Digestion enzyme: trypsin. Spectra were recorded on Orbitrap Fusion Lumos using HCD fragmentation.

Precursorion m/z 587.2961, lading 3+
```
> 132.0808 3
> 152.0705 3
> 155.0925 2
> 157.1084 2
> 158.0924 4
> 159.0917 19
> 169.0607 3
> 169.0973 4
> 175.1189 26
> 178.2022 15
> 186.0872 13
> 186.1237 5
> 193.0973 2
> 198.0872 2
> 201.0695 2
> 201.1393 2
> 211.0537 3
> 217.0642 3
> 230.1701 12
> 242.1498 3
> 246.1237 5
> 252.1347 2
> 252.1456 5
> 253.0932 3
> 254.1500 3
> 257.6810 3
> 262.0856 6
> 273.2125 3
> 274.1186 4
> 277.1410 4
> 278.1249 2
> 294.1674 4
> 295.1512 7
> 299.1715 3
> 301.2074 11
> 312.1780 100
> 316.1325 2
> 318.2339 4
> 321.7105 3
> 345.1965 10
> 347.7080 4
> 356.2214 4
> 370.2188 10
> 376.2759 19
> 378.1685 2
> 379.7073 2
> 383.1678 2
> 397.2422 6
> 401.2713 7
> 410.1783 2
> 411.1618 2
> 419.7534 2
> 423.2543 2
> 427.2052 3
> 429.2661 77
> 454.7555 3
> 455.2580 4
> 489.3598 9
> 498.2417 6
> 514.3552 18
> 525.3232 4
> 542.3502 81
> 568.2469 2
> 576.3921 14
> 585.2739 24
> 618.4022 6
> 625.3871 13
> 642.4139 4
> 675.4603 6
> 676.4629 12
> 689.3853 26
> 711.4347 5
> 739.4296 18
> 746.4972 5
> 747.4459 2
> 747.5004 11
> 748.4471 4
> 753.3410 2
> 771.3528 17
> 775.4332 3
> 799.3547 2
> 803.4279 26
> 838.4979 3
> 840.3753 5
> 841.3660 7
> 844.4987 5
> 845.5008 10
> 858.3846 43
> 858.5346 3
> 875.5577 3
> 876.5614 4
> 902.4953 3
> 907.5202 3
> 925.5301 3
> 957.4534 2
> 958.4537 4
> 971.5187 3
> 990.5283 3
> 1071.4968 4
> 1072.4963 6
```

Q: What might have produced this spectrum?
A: (tmt)-AQIM(ox)NVSWSADHR (confident)

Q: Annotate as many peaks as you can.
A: 312.1780 y2, 542.3502 b3, 429.2661 b2, 858.3846 y7, 689.3853 b4, 803.4279 b5, 175.1189 y1, 585.2739 y5, 159.0917 immonium W, 739.4296 b5-CH4SO, 514.3552 a3, 771.3528 y6, 625.3871 b4-CH4SO, 230.1701 whole tag, 301.2074 b1, 295.1512 y2-NH3, 401.2713 a2, 841.3660 y7-NH3, 262.0856 internal-M(ox)N, 498.2417 y4, 246.1237 internal-SW-CO, 840.3753 y7-H2O, 1071.4968 y9, 294.1674 y2-H2O, 158.0924 y1-NH3, 525.3232 b3-NH3, 274.1186 internal-SW, 273.2125 a1, 242.1498 internal-QI, 775.4332 a5, 971.5187 b7-H2O, 427.2052 y3, 925.5301 b7-CH4SO, 902.4953 b6, 253.0932 internal-DH, 838.4979 b6-CH4SO, 957.4534 y8, 568.2469 y5-NH3, 410.1783 y3-NH3, 753.3410 y6-H2O, 411.1618 internal-SADH, 157.1084 y1-H2O

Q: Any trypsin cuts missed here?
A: None were missed.